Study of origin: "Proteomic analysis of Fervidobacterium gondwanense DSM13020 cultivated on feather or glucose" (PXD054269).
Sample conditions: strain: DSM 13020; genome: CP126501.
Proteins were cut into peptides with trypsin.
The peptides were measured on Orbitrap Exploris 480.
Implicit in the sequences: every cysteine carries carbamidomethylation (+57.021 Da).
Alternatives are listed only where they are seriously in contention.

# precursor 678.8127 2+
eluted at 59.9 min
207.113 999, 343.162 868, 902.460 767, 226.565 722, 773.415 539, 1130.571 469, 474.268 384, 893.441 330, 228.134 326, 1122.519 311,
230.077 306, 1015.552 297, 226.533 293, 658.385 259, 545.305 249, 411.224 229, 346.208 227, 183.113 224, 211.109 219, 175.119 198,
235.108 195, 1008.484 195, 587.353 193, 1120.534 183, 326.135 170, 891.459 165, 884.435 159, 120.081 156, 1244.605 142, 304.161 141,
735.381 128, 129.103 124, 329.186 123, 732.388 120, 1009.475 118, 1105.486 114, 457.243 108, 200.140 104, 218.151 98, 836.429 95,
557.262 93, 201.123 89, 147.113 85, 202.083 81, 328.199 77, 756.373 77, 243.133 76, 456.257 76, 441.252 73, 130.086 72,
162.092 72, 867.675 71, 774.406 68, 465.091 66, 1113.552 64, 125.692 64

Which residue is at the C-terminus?
R, that is, arginine.

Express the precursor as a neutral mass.
Taking the proton mass 1.00728 off the m/z and then multiplying by 2 gives 1355.611 Da.

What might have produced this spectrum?
SFNDGTW[+3.9949]AGIER
Confidence: 0.90
Runners-up: -

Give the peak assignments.
175.119: y(1), 304.161: y(2), 474.268: y(4), 545.305: y(5), 735.381: y(6), 836.429: y(7), 893.441: y(8), 1008.484: y(9), 1122.519: y(10), 235.108: b(2), 456.257: y(4)-H2O, 457.243: y(4)-NH3, 1105.486: y(10)-NH3, 207.113: a(2), 120.081: imm(F)

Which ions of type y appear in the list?
y1, y2, y4, y5, y6, y7, y8, y9 and y10.